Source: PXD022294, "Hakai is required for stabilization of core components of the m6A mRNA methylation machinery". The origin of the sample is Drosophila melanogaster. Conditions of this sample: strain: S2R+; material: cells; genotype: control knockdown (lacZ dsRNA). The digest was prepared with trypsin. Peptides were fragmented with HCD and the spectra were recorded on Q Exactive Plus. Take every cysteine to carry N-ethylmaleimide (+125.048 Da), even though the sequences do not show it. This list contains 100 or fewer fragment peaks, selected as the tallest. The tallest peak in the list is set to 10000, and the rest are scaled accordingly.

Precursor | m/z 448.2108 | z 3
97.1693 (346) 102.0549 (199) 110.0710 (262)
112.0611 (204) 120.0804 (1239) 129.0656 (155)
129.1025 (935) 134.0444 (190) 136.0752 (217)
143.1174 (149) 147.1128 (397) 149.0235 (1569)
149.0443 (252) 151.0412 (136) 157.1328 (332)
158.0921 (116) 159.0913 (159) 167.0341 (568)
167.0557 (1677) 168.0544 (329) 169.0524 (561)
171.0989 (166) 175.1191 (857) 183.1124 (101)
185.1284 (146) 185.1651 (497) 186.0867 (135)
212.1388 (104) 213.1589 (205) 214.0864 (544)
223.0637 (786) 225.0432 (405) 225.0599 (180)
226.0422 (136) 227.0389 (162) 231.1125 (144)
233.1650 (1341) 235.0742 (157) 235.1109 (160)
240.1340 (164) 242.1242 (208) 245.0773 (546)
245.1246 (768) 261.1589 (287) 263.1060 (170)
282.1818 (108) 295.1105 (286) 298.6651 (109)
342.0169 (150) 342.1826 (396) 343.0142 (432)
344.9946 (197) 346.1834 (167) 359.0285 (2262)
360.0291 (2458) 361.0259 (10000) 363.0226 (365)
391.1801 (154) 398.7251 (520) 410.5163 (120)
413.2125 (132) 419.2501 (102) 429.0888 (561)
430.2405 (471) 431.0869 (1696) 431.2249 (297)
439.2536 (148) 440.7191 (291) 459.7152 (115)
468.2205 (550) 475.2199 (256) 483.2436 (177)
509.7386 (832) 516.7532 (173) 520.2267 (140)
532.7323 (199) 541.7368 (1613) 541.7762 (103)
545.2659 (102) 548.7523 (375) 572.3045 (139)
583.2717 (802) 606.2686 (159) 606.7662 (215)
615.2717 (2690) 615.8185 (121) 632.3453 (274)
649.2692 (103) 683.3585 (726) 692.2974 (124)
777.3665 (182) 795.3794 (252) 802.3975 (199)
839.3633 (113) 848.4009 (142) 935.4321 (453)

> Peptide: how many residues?
The peptide has 11 residues.

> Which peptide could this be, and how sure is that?
LFM[+15.9949]SAKEEKED
Match probability: 0.99

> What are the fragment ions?
m/z 134.0444: y1
m/z 391.1801: y3
m/z 520.2267: y4
m/z 649.2692: y5
m/z 777.3665: y6
m/z 848.4009: y7
m/z 935.4321: y8
m/z 468.2205: y8++
m/z 541.7368: y9++
m/z 615.2717: y10++
m/z 410.5163: y10+++
m/z 261.1589: b2
m/z 245.0773: y2-H2O
m/z 509.7386: y9-CH4SO++
m/z 532.7323: y9-H2O++
m/z 583.2717: y10-CH4SO++
m/z 606.2686: y10-H2O++
m/z 606.7662: y10-NH3++
m/z 233.1650: a2
m/z 102.0549: Imm-E
m/z 120.0804: Imm-F